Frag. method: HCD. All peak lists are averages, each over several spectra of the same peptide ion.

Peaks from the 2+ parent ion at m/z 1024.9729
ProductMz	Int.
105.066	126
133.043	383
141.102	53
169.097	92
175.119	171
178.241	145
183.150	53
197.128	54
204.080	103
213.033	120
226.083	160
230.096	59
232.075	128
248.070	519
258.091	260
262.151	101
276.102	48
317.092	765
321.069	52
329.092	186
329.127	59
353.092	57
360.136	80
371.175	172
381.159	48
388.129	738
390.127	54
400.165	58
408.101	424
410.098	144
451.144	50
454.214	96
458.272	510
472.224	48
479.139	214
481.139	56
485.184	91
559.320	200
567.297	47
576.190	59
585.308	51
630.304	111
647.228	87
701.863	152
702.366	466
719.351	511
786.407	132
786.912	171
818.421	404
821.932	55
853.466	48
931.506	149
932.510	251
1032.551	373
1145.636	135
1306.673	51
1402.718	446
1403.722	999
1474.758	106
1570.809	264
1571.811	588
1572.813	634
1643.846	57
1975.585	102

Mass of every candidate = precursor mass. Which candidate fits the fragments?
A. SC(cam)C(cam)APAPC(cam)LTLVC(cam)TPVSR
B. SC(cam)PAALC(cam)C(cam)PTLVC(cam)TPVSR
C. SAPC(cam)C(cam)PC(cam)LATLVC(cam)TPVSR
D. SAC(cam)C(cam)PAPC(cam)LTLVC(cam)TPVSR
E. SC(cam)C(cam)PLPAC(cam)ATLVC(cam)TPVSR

Option A. The counts of b and y ions that match are 17 for A, 9 for B, 9 for C, 15 for D and 10 for E.

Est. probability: 99%
Fragment annotation: 133.043 Imm-C(cam) | 175.119 y1 | 248.070 b2 | 262.151 y2 | 329.127 internal C(cam)AP | 371.175 internal PC(cam)L | 400.165 internal C(cam)APA | 408.101 b3 | 451.144 a4 | 458.272 y4 | 472.224 internal PC(cam)LT | 479.139 b4 | 559.320 y5 | 576.190 b5 | 585.308 internal PC(cam)LTL | 647.228 b6 | 701.863 y12++ | 719.351 y6 | 818.421 y7 | 931.506 y8 | 1032.551 y9 | 1145.636 y10 | 1402.718 y12 | 1570.809 y14